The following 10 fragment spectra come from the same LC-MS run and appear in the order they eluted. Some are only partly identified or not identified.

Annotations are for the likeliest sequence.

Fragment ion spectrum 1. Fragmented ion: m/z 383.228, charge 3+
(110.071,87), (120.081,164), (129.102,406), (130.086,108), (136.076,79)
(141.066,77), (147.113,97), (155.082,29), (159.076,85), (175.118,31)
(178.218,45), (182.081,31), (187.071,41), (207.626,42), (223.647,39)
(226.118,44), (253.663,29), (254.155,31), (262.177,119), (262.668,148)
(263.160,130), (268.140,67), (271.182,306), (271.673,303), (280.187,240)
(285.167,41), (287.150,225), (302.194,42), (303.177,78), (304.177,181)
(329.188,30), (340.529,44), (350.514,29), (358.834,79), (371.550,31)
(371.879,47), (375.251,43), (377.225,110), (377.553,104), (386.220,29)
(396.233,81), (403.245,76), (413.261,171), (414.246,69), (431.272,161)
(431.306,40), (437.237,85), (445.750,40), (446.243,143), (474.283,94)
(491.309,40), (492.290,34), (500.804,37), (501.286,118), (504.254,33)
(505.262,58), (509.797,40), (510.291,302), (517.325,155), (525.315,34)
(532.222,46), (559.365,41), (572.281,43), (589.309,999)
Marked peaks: 147.113 = y1 +K, 431.306 = y3 +RK, 559.365 = y4 +Q, 280.187 = y4^2, 500.804 = y8^2, 304.177 = b2 +FR, 403.245 = b3 +V, 474.283 = b4 +A, 589.309 = b5 +D, 437.237 = b7^2 +QR, 501.286 = b8^2 +K, 129.102 = y1-H2O, 130.086 = y1-NH3, 271.673 = y4-NH3^2, 329.188 = y5-NH3^2, 492.290 = y8-NH3^2, 287.150 = b2-NH3, 386.220 = b3-NH3, 572.281 = b5-NH3, 375.251 = a3, 377.225 = precursor-H2O^3, 377.553 = precursor-NH3^3, 159.076 = int(AD-CO), 187.071 = int(AD), 285.167 = int(QR), 413.261 = int(QRK), 120.081 = imm(F)
Proposed sequence: FRVADQRKK - confident
Modifications: none
Bond coverage: 8 of 8
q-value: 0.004
Species: Homo sapiens

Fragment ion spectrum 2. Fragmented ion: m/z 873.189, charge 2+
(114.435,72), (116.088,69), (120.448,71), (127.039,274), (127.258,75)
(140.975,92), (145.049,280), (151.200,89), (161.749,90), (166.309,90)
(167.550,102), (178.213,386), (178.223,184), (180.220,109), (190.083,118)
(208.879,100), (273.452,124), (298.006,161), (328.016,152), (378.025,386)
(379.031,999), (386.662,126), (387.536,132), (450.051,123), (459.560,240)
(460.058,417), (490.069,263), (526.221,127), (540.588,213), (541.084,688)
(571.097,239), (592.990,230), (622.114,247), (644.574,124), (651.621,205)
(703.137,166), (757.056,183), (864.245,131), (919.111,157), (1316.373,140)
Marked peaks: -
Proposed sequence: unassigned

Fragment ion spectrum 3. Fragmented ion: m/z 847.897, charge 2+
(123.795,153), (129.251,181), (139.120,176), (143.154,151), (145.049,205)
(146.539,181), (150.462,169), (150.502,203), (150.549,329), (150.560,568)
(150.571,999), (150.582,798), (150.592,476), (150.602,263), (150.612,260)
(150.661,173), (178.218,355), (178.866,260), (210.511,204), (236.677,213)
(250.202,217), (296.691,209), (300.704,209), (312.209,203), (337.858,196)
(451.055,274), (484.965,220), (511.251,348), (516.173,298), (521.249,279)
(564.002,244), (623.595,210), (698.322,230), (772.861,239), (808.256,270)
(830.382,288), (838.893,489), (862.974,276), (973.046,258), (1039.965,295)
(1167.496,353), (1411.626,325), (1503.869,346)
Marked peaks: -
Proposed sequence: unknown

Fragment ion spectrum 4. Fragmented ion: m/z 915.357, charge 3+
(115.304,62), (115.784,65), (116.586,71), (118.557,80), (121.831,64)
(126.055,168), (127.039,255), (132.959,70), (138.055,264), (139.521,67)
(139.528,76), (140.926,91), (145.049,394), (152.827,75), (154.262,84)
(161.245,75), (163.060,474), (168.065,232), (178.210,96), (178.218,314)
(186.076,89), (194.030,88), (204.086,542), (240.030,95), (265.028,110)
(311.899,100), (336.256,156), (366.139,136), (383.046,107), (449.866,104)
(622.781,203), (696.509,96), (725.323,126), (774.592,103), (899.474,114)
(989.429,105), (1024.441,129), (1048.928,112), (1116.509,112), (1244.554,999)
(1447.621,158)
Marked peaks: -
Proposed sequence: no confident match

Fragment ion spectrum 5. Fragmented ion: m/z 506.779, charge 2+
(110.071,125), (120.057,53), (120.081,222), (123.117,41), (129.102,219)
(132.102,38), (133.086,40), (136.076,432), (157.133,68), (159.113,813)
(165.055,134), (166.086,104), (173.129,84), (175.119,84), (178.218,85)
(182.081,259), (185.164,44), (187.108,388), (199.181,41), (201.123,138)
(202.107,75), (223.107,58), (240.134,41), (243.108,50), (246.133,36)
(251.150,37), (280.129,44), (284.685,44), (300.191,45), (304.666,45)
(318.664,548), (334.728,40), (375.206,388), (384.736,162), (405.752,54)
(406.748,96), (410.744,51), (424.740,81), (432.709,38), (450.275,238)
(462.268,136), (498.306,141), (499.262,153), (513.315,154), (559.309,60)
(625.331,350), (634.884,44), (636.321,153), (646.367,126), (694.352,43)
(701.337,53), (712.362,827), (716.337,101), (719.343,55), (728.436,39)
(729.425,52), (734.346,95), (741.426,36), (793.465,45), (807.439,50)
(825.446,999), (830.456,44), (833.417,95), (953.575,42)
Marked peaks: -
Proposed sequence: none found

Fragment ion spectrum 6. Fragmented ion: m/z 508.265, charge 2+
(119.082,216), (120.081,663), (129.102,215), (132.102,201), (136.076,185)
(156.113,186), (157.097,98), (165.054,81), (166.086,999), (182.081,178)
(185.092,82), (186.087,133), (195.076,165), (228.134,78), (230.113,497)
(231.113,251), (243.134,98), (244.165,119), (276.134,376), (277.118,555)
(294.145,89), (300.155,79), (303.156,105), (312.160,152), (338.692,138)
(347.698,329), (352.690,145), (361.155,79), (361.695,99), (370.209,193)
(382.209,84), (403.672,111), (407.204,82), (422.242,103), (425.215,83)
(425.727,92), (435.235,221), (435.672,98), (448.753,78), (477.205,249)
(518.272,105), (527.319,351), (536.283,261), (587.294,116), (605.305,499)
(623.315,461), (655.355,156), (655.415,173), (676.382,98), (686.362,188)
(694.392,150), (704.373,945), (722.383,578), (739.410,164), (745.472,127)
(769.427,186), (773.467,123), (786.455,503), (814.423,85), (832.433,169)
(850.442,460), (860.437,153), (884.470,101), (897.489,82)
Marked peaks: -
Proposed sequence: not identified

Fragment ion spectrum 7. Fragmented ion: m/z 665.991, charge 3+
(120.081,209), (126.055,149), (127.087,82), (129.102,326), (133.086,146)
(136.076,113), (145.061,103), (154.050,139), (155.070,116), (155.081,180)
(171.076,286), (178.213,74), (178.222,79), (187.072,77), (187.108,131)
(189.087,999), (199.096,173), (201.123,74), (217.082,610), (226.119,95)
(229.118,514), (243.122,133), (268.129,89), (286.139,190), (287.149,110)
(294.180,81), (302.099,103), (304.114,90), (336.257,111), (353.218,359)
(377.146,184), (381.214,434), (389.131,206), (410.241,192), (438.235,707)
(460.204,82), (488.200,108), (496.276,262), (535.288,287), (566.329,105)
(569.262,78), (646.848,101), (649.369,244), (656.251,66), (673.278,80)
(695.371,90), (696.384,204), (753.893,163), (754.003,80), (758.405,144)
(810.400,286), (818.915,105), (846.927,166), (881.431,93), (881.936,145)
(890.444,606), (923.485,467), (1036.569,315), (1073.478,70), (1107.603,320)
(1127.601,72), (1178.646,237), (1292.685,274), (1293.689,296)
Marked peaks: -
Proposed sequence: not identified

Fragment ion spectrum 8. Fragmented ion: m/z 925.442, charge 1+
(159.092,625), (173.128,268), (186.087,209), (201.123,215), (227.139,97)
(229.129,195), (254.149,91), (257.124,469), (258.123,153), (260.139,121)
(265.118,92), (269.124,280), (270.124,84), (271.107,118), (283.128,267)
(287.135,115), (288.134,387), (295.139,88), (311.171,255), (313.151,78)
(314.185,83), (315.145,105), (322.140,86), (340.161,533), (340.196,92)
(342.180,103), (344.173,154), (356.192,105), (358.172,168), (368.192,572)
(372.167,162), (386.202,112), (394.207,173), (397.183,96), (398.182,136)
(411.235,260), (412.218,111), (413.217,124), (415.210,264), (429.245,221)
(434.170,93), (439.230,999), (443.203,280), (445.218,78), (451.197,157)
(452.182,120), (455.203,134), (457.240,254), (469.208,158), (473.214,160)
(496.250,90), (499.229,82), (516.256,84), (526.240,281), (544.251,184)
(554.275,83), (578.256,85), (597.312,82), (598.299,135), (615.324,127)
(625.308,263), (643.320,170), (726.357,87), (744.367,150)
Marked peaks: 283.128 = y2 +TY, 469.208 = y3 +W, 201.123 = b2 +TV, 386.202 = b5 +AGG, 457.240 = b6 +A, 643.320 = b7 +W, 744.367 = b8 +T, 265.118 = y2-H2O, 451.197 = y3-H2O, 311.171 = b4-H2O, 368.192 = b5-H2O, 439.230 = b6-H2O, 625.308 = b7-H2O, 726.357 = b8-H2O, 173.128 = a2, 429.245 = a6, 615.324 = a7, 186.087 = int(AGG), 257.124 = int(AGGA), 315.145 = int(GAW), 372.167 = int(GGAW), 159.092 = imm(W)
Proposed sequence: TVAGGAWTY - fairly confident
Modifications: none
Bond coverage: 5 of 8
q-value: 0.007
Species: Homo sapiens

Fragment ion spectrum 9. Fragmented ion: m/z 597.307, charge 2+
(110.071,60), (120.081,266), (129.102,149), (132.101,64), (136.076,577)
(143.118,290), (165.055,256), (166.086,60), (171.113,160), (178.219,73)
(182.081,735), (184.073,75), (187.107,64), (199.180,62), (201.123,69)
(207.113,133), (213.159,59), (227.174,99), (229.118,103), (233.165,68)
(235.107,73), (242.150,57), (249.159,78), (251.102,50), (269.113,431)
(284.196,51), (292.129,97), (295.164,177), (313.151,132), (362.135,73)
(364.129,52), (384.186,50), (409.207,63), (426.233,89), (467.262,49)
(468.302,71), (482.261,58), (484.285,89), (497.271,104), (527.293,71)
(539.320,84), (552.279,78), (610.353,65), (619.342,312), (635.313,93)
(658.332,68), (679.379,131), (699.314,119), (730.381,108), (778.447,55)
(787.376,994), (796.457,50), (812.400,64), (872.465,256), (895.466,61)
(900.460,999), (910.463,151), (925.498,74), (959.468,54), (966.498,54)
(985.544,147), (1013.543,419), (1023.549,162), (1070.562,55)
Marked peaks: 182.081 = y1 +Y, 269.113 = y2 +S, 384.186 = b4, 497.271 = b5 +I, 610.353 = b6 +L, 796.457 = b8 +SV, 925.498 = b9 +E, 251.102 = y2-H2O, 679.379 = b7-H2O, 778.447 = b8-H2O, 313.151 = int(PSQ), 426.233 = int(PSQI), 539.320 = int(PSQIL), 136.076 = imm(Y)
Proposed sequence: APSQILSVESY - confident
Modifications: none
Bond coverage: 6 of 10
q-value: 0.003
Species: Homo sapiens
Probably mixed in: AVLYQPLFDK, 2+, precursor 597.33. Ions: 171.113 = b2, 284.196 = b3, 409.207 = y3, 619.342 = y5, 910.463 = y7, 1023.549 = y8

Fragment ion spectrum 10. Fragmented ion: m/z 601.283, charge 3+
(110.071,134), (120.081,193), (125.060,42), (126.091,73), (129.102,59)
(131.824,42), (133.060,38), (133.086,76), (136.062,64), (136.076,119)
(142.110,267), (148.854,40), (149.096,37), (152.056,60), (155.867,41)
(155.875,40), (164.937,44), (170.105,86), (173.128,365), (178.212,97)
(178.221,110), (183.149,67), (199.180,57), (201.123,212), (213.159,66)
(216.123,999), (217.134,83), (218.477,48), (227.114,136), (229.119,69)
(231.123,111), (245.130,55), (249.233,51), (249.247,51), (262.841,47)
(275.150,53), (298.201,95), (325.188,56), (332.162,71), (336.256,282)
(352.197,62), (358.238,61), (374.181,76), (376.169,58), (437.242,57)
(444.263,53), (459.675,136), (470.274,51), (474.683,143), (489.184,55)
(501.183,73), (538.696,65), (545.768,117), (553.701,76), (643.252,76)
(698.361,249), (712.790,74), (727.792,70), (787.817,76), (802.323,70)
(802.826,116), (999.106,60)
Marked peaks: -
Proposed sequence: no reliable match

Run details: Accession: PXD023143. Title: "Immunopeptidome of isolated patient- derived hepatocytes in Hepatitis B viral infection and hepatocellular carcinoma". The sample derives from Homo sapiens. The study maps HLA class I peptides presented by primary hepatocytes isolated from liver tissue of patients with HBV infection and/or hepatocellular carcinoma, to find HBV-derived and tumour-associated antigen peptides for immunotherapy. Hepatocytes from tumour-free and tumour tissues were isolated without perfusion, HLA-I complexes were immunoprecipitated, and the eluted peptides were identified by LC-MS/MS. Sample details: extract: HLA-I bound peptides (immunoprecipitation). These are peptides measured without any protease digest. The instrument was Orbitrap Fusion Lumos, and the fragmentation method was HCD.